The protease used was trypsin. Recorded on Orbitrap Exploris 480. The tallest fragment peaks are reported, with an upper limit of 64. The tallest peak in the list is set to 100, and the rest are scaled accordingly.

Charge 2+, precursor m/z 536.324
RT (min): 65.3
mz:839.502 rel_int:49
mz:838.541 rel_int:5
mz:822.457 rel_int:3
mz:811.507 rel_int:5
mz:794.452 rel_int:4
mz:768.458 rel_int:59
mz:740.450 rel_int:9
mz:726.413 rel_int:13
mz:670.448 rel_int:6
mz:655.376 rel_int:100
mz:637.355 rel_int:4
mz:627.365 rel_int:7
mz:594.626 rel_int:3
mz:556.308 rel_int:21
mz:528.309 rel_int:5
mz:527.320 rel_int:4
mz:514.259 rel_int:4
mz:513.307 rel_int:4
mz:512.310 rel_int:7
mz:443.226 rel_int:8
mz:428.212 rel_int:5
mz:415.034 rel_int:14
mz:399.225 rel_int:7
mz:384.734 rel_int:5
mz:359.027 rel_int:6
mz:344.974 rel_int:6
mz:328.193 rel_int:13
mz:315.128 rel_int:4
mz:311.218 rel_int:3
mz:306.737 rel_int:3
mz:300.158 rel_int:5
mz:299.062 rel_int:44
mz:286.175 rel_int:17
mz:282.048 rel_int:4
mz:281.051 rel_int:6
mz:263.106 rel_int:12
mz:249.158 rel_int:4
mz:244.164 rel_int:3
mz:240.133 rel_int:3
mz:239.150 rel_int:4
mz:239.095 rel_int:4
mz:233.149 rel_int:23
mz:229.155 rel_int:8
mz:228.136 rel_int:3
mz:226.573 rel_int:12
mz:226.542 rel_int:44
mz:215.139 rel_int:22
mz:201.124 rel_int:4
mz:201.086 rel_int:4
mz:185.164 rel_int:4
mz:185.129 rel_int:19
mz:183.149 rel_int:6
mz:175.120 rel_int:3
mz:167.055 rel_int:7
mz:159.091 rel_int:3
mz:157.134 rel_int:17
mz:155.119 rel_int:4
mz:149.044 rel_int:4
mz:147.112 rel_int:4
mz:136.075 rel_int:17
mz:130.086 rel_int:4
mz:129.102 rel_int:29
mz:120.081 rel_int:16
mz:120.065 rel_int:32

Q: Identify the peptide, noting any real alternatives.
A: KQADIVIALT
How sure: 0.99

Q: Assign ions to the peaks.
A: y1 120.065 | int(IA-CO) 157.134 | int(IA) 185.129 | y2-H2O 215.139 | y2 233.149 | b2-H2O 239.150 | b2-NH3 240.133 | y3-H2O 286.175 | int(QAD) 315.128 | b7^2+ 384.734 | int(ADIV) 399.225 | int(QADI) 428.212 | b4 443.226 | prec-H2O^2+ 527.320 | b5 556.308 | b6 655.376 | b7 768.458 | a8 811.507 | b8 839.502

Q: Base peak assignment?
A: For m/z 655.376, the assignment is b6: the first 6 residues (KQADIV), charge 1+.

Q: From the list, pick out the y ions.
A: y1 and y2.

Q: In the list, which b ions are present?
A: b4, b5, b6, b7 and b8.

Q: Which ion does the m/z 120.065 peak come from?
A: Ion: y1. m/z: 120.065. Corresponds to the last residue (T), charge 1+.